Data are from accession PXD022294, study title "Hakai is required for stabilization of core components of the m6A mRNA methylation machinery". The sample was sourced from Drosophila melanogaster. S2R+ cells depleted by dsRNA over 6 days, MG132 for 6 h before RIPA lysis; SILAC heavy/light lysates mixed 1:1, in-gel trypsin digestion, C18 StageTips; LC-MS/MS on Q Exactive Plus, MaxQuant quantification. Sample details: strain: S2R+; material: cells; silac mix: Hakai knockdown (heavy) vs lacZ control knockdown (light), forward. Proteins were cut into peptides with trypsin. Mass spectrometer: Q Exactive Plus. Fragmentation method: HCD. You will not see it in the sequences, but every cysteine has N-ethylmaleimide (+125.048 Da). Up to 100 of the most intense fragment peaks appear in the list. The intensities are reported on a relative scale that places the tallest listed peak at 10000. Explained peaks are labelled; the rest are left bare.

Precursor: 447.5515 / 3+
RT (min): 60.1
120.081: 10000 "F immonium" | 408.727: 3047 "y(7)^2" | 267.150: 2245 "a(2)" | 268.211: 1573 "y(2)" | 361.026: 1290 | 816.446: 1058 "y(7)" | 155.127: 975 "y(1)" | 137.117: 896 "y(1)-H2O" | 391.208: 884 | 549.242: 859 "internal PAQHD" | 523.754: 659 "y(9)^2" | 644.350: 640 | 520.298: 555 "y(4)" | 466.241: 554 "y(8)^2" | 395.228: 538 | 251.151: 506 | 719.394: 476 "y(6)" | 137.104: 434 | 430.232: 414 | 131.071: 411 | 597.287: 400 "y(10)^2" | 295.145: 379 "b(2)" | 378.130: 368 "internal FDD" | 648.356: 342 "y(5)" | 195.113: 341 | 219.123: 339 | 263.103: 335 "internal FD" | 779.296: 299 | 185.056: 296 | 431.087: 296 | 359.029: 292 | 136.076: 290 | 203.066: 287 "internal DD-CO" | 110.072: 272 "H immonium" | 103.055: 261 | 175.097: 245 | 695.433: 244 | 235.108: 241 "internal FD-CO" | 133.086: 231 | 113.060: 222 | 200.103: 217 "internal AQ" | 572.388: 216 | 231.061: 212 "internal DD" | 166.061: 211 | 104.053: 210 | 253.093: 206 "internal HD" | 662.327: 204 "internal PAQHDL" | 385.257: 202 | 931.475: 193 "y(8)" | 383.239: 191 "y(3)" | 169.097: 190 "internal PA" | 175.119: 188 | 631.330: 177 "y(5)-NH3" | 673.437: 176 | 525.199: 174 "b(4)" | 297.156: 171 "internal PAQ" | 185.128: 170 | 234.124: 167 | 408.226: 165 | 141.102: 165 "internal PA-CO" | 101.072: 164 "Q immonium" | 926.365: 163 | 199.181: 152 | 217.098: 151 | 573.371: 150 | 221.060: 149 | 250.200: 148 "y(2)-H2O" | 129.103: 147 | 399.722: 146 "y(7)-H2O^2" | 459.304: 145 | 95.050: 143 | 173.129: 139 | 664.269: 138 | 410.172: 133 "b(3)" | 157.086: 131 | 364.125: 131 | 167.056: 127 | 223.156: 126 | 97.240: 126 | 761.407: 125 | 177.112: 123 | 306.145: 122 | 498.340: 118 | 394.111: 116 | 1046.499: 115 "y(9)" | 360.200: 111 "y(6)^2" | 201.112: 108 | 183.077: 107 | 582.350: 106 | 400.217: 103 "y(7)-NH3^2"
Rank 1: FFDDPAQHDLK[+8.0142] [99%]
Modified residues: a heavy SILAC label on K11
Molecular formula: C55[13C]6H85N13[15N]2O19
Monoisotopic mass: 1339.6288 Da
Intensity explained: 68%
Backbone bonds with an ion: 10 of 10
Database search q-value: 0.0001
Protein's organism: Drosophila melanogaster
Precursor neutral mass: 1339.633 Da
Stretches of unproven order: none